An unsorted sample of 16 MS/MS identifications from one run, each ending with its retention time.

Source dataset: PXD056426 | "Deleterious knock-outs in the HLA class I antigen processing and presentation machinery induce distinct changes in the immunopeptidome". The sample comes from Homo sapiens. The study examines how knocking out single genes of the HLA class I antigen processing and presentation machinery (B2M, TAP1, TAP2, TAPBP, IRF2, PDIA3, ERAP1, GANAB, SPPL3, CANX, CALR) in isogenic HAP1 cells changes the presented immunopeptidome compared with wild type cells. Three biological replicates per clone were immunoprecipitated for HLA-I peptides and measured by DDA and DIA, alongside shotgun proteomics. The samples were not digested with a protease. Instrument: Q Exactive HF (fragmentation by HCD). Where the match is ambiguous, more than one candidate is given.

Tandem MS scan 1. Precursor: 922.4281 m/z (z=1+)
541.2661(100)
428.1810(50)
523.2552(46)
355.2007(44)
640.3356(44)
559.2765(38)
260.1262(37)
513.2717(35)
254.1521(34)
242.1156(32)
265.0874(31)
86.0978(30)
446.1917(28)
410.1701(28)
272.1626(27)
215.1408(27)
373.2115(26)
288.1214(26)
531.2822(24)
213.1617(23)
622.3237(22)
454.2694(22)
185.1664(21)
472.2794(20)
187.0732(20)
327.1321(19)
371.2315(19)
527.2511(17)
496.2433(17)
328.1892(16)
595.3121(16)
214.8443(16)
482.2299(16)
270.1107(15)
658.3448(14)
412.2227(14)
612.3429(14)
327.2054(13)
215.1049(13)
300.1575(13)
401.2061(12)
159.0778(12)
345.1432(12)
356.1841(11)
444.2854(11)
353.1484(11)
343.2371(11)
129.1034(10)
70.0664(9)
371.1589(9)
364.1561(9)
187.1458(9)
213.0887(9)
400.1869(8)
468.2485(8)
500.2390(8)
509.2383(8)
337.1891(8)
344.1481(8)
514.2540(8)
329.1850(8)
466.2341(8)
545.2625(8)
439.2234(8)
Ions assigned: imm. L/I (86.0978) | a2+ (159.0778) | b2+ (187.0732) | int. GTL-H2O (254.1521) | a3+ (260.1262) | y2+ (265.0874) | int. GTL (272.1626) | b3+ (288.1214) | b4-H2O+ (327.1321) | int. LVD (328.1892) | b4+ (345.1432) | y3+ (364.1561) | int. GTLV (371.2315) | int. TGTL (373.2115) | b5-H2O+ (428.1810) | b5+ (446.1917) | a6+ (531.2822) | b6-H2O+ (541.2661) | b6+ (559.2765) | b7-H2O+ (640.3356) | b7+ (658.3448)
Best hit: GETGTLVDM
Confidence: 99%
RT (min): 71.9

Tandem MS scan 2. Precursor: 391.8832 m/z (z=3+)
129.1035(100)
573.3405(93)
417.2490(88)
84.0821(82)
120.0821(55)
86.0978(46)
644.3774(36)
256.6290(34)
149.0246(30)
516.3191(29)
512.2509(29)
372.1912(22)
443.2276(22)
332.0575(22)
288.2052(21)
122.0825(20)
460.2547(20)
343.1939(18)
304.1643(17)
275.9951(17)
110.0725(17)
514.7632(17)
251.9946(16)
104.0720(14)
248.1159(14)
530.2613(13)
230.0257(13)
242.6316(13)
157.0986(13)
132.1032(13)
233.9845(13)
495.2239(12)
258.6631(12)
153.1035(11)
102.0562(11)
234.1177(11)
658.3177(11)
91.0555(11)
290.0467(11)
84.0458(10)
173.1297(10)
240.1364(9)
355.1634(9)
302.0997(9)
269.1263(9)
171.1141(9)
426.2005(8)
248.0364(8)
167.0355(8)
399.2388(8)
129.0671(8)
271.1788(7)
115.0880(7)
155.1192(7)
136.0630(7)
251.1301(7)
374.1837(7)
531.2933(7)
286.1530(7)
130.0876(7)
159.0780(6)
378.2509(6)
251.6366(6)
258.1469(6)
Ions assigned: imm. E-H2O (84.0458) | imm. K-NH3 (84.0821) | imm. L/I (86.0978) | imm. E (102.0562) | int. AG (129.0671) | int. GV-CO (129.1035) | y1+ (132.1032) | int. GV (157.0986) | int. AS (159.0780) | b2-H2O+ (240.1364) | b5-H2O++ (256.6290) | b2+ (258.1469) | y4++ (258.6631) | y2-NH3+ (271.1788) | int. ER (286.1530) | y2+ (288.2052) | b3-NH3+ (355.1634) | b3+ (372.1912) | y3-H2O+ (399.2388) | y3+ (417.2490) | b4-NH3+ (426.2005) | b4+ (443.2276) | b5-H2O+ (512.2509) | y10-NH3++ (514.7632) | y4+ (516.3191) | b5+ (530.2613) | y5+ (573.3405) | y6+ (644.3774) | b7+ (658.3177)
Best hit: KENASAGVERL
Confidence: 99%
RT (min): 31.7

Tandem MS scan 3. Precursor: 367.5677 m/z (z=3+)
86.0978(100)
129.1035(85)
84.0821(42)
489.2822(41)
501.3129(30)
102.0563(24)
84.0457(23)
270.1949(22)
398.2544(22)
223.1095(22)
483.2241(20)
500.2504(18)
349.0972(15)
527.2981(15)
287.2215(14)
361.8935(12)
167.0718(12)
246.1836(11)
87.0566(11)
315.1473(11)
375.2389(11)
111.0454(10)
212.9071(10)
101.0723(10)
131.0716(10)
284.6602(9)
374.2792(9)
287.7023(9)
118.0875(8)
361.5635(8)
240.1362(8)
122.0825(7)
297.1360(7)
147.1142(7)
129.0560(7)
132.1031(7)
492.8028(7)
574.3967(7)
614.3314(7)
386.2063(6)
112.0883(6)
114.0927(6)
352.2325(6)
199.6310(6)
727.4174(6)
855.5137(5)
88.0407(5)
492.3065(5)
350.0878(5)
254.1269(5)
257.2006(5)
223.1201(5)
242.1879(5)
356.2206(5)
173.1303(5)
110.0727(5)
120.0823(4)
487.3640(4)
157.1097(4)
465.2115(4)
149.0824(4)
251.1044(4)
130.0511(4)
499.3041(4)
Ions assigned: imm. E-H2O (84.0457) | imm. K-NH3 (84.0821) | imm. L/I (86.0978) | imm. Q (101.0723) | imm. E (102.0563) | imm. R-NH3 (112.0883) | y1+ (118.0875) | b3++ (199.6310) | y2+ (246.1836) | b2+ (270.1949) | y5++ (287.7023) | prec-H2O+++ (361.5635) | prec-NH3+++ (361.8935) | y3+ (374.2792) | b3+ (398.2544) | y4+ (487.3640) | b8++ (492.3065) | a4+ (499.3041) | b4+ (527.2981) | y5+ (574.3967) | b5+ (614.3314) | b6+ (727.4174) | b7+ (855.5137)
Best hit: RLQESLKKV
Confidence: 99%
RT (min): 27.2

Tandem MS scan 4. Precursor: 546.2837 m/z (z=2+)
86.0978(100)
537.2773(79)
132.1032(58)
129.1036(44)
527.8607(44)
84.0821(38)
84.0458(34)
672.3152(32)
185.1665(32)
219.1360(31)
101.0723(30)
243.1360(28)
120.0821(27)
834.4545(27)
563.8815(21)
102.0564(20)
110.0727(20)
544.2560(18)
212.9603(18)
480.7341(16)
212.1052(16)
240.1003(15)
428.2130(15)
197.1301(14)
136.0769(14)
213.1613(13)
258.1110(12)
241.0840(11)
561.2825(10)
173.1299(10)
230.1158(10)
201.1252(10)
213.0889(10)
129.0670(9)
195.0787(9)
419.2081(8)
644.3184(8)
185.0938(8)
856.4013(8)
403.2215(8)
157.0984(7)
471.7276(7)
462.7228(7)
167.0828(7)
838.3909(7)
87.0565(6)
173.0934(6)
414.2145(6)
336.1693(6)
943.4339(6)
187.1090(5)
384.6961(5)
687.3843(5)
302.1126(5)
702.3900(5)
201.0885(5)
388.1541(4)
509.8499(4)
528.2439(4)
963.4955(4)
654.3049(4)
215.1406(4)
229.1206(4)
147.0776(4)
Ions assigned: imm. E-H2O (84.0458) | imm. L/I (86.0978) | a1+ (101.0723) | imm. E (102.0564) | imm. F (120.0821) | y1+ (132.1032) | int. PS-CO (157.0984) | int. PS-H2O (167.0828) | int. PS (185.0938) | y2-H2O+ (201.1252) | y2+ (219.1360) | a2+ (230.1158) | b2-H2O+ (240.1003) | b2-NH3+ (241.0840) | b2+ (258.1110) | b5-H2O++ (336.1693) | b6-H2O++ (384.6961) | b3-NH3+ (388.1541) | y4+ (403.2215) | b7-H2O++ (428.2130) | b8-H2O++ (471.7276) | b8++ (480.7341) | prec-H2O++ (537.2773) | b4-NH3+ (544.2560) | b4+ (561.2825) | b5-NH3+ (672.3152) | y6+ (687.3843) | y7+ (834.4545) | b7-NH3+ (856.4013) | b8-NH3+ (943.4339) | y8+ (963.4955)
Best hit: QEFRQPSSL
Confidence: 99%
RT (min): 51.0

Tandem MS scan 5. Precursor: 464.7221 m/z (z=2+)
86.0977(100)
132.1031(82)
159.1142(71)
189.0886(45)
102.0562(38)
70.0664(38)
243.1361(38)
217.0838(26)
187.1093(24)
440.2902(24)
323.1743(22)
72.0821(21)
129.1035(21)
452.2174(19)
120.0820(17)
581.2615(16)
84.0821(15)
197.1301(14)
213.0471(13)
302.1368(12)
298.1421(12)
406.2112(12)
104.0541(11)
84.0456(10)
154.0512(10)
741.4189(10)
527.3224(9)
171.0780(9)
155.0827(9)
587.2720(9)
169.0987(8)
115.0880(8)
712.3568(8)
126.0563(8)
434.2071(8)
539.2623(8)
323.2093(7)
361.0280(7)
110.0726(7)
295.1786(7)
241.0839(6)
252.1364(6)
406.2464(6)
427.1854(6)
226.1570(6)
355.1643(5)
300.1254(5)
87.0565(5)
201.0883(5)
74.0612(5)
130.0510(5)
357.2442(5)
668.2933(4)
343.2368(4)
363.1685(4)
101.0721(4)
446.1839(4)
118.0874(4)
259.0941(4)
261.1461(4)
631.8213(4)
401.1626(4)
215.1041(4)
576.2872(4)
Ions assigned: imm. P (70.0664) | imm. E-H2O (84.0456) | imm. L/I (86.0977) | imm. E (102.0562) | y1+ (132.1031) | a2+ (189.0886) | b2+ (217.0838) | y2-H2O+ (243.1361) | int. PGP (252.1364) | y2+ (261.1461) | int. PAE (298.1421) | int. PGPA (323.1743) | int. GPAE (355.1643) | int. PAEE (427.1854) | int. PGPAE (452.2174) | int. PGPAEE (581.2615) | b7+ (668.2933) | y7+ (712.3568)
Best hit: SEPGPAEEL
Confidence: 99%
RT (min): 58.6

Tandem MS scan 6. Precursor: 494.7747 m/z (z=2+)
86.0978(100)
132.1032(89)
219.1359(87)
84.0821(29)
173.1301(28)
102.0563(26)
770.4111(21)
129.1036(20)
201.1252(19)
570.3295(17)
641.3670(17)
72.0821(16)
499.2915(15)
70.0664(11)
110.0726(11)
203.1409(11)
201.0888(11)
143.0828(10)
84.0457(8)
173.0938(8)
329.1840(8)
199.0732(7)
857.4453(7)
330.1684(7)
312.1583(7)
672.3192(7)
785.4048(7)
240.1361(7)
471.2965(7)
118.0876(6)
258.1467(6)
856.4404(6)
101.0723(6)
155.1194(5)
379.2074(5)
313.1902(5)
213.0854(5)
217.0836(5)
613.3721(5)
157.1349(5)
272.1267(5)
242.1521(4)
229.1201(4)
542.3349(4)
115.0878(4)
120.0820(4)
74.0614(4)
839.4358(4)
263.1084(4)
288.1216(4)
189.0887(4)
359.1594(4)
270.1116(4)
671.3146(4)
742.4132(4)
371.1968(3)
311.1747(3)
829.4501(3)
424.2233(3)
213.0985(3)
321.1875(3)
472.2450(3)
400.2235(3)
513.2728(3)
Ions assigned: imm. E-H2O (84.0457) | imm. K-NH3 (84.0821) | imm. L/I (86.0978) | imm. E (102.0563) | int. AA-CO (115.0878) | y1+ (132.1032) | int. AA (143.0828) | int. EA-CO (173.0938) | int. ES-CO (189.0887) | int. ES-H2O (199.0732) | int. EA (201.0888) | y2-H2O+ (201.1252) | int. ES (217.0836) | y2+ (219.1359) | b2-H2O+ (240.1361) | int. AGI (242.1521) | b2+ (258.1467) | int. AES-H2O (270.1116) | int. AAE (272.1267) | int. AES (288.1216) | b3-H2O+ (311.1747) | b3-NH3+ (312.1583) | int. AGIA (313.1902) | b7++ (321.1875) | b3+ (329.1840) | y3-H2O+ (330.1684) | int. AAES (359.1594) | int. EAGI (371.1968) | a5+ (471.2965) | y5-H2O+ (472.2450) | b5+ (499.2915) | a6+ (542.3349) | b6+ (570.3295) | a7+ (613.3721) | b7+ (641.3670) | a8+ (742.4132) | b8+ (770.4111) | a9+ (829.4501) | b9-H2O+ (839.4358) | b9+ (857.4453)
Best hit: KEAGIAAESL
Confidence: 99%
RT (min): 51.9

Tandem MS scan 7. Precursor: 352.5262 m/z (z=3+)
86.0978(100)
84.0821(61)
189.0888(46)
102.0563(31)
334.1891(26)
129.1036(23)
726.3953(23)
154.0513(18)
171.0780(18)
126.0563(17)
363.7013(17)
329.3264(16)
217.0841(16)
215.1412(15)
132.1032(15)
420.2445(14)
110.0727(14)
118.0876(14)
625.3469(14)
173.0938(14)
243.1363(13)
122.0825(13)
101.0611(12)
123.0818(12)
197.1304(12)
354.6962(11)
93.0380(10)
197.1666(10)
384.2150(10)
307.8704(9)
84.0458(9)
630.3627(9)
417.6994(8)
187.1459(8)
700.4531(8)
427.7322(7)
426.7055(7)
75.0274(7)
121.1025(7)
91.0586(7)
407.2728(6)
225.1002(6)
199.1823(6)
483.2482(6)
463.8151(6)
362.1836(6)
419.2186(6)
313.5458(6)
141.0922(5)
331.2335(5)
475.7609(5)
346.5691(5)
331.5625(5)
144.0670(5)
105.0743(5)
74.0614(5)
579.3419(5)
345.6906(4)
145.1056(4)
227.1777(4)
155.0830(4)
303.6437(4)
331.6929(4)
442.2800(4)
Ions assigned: imm. T (74.0614) | imm. E-H2O (84.0458) | imm. L/I (86.0978) | imm. E (102.0563) | imm. H (110.0727) | y1+ (132.1032) | a2+ (189.0888) | b2+ (217.0841) | y2-H2O+ (243.1363) | y6-H2O++ (354.6962) | y6++ (363.7013) | y7++ (420.2445) | int. LTAR (442.2800) | y8-H2O++ (475.7609) | y5+ (625.3469) | y6+ (726.3953)
Best hit: SELTARHEL
Confidence: 99%
RT (min): 35.4

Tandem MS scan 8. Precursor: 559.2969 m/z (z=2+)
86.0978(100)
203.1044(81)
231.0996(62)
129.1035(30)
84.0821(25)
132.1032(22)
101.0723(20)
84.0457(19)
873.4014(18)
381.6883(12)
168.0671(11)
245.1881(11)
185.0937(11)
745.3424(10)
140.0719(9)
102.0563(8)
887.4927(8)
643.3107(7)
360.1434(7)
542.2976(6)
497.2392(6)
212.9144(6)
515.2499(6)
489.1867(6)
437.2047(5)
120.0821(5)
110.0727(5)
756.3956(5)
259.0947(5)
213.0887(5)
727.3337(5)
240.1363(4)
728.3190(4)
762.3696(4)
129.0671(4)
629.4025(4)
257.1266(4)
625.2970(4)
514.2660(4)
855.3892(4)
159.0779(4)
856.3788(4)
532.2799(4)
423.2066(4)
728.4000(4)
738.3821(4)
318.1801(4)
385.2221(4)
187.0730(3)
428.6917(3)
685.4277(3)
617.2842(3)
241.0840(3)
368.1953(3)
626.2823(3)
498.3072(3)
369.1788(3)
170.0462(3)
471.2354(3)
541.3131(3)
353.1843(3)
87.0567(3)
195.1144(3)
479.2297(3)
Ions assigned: imm. E-H2O (84.0457) | imm. K-NH3 (84.0821) | imm. L/I (86.0978) | imm. Q (101.0723) | imm. E (102.0563) | y1+ (132.1032) | a2+ (203.1044) | b2-H2O+ (213.0887) | b2+ (231.0996) | int. EE-H2O (241.0840) | y2+ (245.1881) | int. QQ (257.1266) | int. EE (259.0947) | b3+ (360.1434) | int. KQQ (385.2221) | b7-NH3++ (428.6917) | b7++ (437.2047) | b4+ (489.1867) | int. KQQI (498.3072) | int. EKQQ (514.2660) | int. EEKQ (515.2499) | b5+ (617.2842) | y5+ (629.4025) | b6-H2O+ (727.3337) | b6-NH3+ (728.3190) | b6+ (745.3424) | b7-H2O+ (855.3892) | b7-NH3+ (856.3788) | b7+ (873.4014) | y7+ (887.4927)
Best hit: TEEEKQQIL
Confidence: 99%
RT (min): 43.2

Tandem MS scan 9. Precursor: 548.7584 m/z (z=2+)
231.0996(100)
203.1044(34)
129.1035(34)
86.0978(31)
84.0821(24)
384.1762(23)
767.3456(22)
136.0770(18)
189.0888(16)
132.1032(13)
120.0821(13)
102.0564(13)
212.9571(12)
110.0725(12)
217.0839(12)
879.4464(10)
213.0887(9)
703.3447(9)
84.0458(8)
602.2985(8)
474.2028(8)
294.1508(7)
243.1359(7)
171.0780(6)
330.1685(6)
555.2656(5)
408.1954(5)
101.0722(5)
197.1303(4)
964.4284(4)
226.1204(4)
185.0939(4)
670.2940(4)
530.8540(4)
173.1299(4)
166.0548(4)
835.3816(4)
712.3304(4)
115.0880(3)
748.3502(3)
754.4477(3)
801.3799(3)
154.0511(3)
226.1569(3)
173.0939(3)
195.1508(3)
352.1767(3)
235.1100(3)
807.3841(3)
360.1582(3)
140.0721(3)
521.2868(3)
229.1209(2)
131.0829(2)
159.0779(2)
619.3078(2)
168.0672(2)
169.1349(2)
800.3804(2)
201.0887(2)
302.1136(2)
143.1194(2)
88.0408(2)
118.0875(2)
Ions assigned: imm. E-H2O (84.0458) | imm. K-NH3 (84.0821) | imm. D (88.0408) | imm. E (102.0564) | imm. F (120.0821) | y1+ (166.0548) | int. VP-CO (169.1349) | int. VP (197.1303) | a2+ (203.1044) | b2-H2O+ (213.0887) | int. EV (229.1209) | b2+ (231.0996) | y2+ (294.1508) | b3+ (330.1685) | y6-CH4SO++ (352.1767) | int. PDF (360.1582) | y6++ (384.1762) | y3+ (408.1954) | int. PDFN (474.2028) | y4+ (555.2656) | int. PDFNK (602.2985) | y5+ (670.2940) | y6-CH4SO+ (703.3447) | y6+ (767.3456)
Best hit: TEVPDFNKM(ox)
Confidence: 99%
RT (min): 51.3

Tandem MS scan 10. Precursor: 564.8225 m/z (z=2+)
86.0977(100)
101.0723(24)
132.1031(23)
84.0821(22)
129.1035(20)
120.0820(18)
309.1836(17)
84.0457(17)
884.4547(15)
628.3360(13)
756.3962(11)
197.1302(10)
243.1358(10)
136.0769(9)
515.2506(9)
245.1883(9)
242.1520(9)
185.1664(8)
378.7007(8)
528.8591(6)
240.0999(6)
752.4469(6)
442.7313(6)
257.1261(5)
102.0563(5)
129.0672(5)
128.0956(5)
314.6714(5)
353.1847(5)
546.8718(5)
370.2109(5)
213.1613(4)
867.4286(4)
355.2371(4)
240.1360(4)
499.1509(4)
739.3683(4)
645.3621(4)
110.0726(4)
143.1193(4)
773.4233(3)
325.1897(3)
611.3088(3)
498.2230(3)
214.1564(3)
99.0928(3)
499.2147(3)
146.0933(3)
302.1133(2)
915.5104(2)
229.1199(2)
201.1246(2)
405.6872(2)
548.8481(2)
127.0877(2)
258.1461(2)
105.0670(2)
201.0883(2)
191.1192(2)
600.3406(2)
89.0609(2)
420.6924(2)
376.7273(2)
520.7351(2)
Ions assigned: imm. E-H2O (84.0457) | imm. K-NH3 (84.0821) | imm. L/I (86.0977) | imm. Q (101.0723) | imm. E (102.0563) | y1+ (132.1031) | int. QL-CO (214.1564) | b2-H2O+ (240.1360) | int. QL (242.1520) | y2+ (245.1883) | int. QQ (257.1261) | b2+ (258.1461) | b5++ (314.6714) | y3-H2O+ (355.2371) | int. QLQ (370.2109) | b6++ (378.7007) | b7++ (442.7313) | b4-NH3+ (498.2230) | b4+ (515.2506) | a5+ (600.3406) | b5-NH3+ (611.3088) | b5+ (628.3360) | b6-NH3+ (739.3683) | b6+ (756.3962) | b7-NH3+ (867.4286) | b7+ (884.4547)
Best hit: KEEQLQQIL
Confidence: 99%
RT (min): 69.8

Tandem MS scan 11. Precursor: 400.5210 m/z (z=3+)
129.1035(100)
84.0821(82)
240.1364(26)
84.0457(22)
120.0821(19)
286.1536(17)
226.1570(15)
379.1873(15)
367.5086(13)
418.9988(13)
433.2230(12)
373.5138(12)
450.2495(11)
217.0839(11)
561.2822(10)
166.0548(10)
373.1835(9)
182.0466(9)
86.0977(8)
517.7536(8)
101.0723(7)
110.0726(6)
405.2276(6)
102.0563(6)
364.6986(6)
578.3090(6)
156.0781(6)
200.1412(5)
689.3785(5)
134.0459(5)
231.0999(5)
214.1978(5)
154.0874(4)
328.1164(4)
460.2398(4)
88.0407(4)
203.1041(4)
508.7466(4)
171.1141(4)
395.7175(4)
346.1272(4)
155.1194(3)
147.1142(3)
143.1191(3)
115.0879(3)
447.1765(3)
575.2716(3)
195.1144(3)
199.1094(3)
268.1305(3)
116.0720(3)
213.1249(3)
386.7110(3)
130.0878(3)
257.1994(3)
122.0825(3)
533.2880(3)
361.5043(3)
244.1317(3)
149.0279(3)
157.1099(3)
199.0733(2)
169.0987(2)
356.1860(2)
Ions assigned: imm. E-H2O (84.0457) | imm. K-NH3 (84.0821) | imm. D (88.0407) | imm. Q (101.0723) | imm. E (102.0563) | imm. F (120.0821) | y1+ (166.0548) | y2-CH4SO+ (217.0839) | b2+ (286.1536) | y3-CH4SO+ (346.1272) | prec-CH4SO+++ (379.1873) | b6-H2O++ (386.7110) | b6++ (395.7175) | a3+ (405.2276) | b3+ (433.2230) | y4-CH4SO+ (447.1765) | b7++ (460.2398) | b8-H2O++ (508.7466) | b8++ (517.7536) | a4+ (533.2880) | b4+ (561.2822) | y5-CH4SO+ (575.2716) | b5+ (689.3785)
Best hit: REFQKTEDM(ox)
Confidence: 99%
RT (min): 15.2

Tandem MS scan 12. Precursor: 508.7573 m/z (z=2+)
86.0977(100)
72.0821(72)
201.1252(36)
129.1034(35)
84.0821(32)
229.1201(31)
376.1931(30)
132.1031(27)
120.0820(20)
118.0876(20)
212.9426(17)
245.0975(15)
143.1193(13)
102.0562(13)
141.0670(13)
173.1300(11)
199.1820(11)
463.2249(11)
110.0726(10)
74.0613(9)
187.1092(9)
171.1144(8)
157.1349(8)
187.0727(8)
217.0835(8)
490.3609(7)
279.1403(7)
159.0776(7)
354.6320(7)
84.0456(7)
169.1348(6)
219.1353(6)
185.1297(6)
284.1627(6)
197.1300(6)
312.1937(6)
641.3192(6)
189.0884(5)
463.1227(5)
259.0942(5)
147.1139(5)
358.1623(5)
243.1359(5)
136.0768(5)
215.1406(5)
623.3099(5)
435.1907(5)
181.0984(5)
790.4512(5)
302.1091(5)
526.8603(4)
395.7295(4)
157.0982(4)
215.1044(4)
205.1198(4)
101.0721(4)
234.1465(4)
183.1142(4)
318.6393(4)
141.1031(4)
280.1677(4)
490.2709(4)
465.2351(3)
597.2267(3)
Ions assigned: imm. V (72.0821) | imm. E-H2O (84.0456) | imm. L/I (86.0977) | imm. E (102.0562) | y1+ (132.1031) | int. PV-CO (169.1348) | int. VS (187.1092) | int. PV (197.1300) | a2+ (201.1252) | y2-CH4SO+ (215.1406) | b2+ (229.1201) | int. PM(ox) (245.0975) | int. EE (259.0942) | y2+ (279.1403) | int. PVS (284.1627) | y3-CH4SO+ (312.1937) | b3+ (358.1623) | y3+ (376.1931) | y4+ (463.2249) | b6-H2O+ (623.3099) | b6+ (641.3192)
Best hit: VEEPVSPM(ox)L
Confidence: 99%
RT (min): 74.9

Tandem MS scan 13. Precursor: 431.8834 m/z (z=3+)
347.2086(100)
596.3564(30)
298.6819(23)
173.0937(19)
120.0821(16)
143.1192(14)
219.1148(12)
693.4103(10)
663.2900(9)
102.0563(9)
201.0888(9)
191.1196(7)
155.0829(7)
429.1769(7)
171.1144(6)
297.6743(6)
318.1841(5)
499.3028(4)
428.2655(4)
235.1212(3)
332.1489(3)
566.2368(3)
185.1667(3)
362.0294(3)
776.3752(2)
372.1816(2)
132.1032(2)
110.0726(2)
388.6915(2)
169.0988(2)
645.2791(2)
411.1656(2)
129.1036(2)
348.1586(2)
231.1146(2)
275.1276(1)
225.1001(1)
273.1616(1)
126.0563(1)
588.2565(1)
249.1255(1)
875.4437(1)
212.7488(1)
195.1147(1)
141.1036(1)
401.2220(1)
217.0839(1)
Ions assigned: imm. E (102.0563) | imm. H (110.0726) | imm. F (120.0821) | a2+ (173.0937) | b2+ (201.0888) | int. FAV (318.1841) | y6++ (332.1489) | b3+ (348.1586) | int. PHH (372.1816) | y7++ (388.6915) | y4-H2O+ (411.1656) | y4+ (429.1769) | y5+ (566.2368) | int. PHHSE (588.2565) | y6-H2O+ (645.2791) | y6+ (663.2900) | y7+ (776.3752) | y8+ (875.4437)
Best hit: AEFAVLPHHSEG
Confidence: 99%
RT (min): 53.3

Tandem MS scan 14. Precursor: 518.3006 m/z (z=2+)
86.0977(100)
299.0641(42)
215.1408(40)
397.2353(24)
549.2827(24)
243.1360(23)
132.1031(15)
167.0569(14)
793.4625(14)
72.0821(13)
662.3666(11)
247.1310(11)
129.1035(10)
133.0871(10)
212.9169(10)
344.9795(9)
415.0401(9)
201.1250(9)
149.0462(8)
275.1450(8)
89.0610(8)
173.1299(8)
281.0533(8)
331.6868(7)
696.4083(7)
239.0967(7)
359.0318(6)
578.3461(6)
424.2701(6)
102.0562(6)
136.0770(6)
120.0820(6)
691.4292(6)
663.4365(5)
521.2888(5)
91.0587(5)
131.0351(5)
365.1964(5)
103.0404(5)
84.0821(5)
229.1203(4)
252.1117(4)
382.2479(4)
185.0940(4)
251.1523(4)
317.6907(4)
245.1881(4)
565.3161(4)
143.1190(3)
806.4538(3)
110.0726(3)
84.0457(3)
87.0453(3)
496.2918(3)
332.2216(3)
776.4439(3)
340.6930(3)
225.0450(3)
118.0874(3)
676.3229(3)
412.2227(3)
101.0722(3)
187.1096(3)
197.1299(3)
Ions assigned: imm. E-H2O (84.0457) | imm. L/I (86.0977) | imm. E (102.0562) | imm. H (110.0726) | y1+ (132.1031) | a2+ (215.1408) | b2+ (243.1360) | y2+ (245.1881) | int. INH (365.1964) | y3+ (382.2479) | y7++ (397.2353) | int. PSIN (412.2227) | y4+ (496.2918) | int. PSINH (549.2827) | int. PSINHI (662.3666) | y6+ (696.4083) | y7-NH3+ (776.4439) | y7+ (793.4625)
Best hit: IEPSINHIL
Confidence: 98%
RT (min): 82.0

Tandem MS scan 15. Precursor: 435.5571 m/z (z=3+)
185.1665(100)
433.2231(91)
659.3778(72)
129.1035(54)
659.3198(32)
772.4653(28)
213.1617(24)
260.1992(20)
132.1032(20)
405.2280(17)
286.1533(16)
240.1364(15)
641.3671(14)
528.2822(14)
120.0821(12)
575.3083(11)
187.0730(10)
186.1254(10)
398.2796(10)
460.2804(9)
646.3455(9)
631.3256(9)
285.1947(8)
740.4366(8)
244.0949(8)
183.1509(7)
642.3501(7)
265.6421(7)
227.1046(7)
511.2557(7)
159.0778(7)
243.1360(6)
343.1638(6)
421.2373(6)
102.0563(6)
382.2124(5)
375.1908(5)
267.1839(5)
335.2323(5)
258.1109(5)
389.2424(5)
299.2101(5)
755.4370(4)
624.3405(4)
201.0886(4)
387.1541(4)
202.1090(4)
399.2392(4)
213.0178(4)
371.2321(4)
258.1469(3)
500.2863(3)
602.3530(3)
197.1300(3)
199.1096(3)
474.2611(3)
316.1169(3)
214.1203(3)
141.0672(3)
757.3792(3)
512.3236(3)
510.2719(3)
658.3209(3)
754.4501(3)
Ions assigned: imm. E (102.0563) | imm. F (120.0821) | y1+ (132.1032) | int. ADA (258.1109) | y2+ (260.1992) | b4++ (265.6421) | b2+ (286.1533) | int. EAD (316.1169) | y3-H2O+ (371.2321) | int. EADA (387.1541) | y3+ (389.2424) | a3+ (405.2280) | b3+ (433.2231) | y4+ (460.2804) | y5+ (575.3083) | a5+ (631.3256) | y6+ (646.3455) | b5+ (659.3198) | y7-H2O+ (757.3792)
Best hit: REFPEADAEKL
Confidence: 99%
RT (min): 53.2

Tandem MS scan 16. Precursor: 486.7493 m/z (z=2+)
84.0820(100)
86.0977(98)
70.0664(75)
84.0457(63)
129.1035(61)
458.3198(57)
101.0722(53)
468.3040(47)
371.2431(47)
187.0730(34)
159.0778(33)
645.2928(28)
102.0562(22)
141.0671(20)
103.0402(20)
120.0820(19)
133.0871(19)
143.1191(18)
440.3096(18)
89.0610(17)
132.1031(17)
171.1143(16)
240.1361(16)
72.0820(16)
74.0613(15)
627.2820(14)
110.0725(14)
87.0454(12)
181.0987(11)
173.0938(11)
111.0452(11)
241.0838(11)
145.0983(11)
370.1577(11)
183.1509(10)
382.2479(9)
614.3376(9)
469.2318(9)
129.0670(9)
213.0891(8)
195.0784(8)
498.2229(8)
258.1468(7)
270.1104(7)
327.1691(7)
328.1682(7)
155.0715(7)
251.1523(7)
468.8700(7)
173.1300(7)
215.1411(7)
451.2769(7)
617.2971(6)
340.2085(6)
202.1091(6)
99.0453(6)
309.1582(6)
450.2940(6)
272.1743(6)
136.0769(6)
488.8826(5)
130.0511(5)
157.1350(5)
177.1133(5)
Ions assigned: imm. T (74.0613) | imm. E-H2O (84.0457) | imm. L/I (86.0977) | imm. E (102.0562) | imm. H (110.0725) | y1+ (132.1031) | a2+ (159.0778) | b2+ (187.0730) | b3-H2O+ (270.1104) | y3+ (382.2479) | y5+ (614.3376)
Best hit: GETATMHIL
Confidence: 99%
RT (min): 67.3